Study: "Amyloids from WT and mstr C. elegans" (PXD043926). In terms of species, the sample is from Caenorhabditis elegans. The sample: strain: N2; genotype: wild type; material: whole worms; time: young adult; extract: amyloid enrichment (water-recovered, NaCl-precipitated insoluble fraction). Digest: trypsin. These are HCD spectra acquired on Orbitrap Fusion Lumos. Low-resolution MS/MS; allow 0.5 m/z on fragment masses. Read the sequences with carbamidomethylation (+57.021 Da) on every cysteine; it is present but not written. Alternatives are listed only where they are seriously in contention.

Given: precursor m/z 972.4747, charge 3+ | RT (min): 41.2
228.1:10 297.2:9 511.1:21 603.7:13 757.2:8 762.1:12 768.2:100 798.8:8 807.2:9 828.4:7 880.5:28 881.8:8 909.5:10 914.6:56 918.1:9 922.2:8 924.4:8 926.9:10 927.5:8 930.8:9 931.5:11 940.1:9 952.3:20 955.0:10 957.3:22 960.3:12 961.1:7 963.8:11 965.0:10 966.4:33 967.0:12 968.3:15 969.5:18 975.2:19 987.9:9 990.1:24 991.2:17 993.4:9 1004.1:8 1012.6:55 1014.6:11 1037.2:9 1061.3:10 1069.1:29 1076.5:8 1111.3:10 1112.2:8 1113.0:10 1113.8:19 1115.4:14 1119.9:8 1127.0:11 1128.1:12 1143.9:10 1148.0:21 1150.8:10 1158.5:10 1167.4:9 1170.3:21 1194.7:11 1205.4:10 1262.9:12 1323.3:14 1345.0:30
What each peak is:
880.5,y14++
1012.6,y16++ +YT
1069.1,y17++ +L
1119.9,y18++ +T
1148.0,y19++ +G
1345.0,y22++ +YDD
228.1,b2+ +QV
914.6,b23+++
966.4,precursor-H2O+++
Proposed peptide: QVYDDGTLYTPEVLDMTTEELRK[Carbamyl]R
Confidence: 25%
Measured neutral mass: 2914.402 Da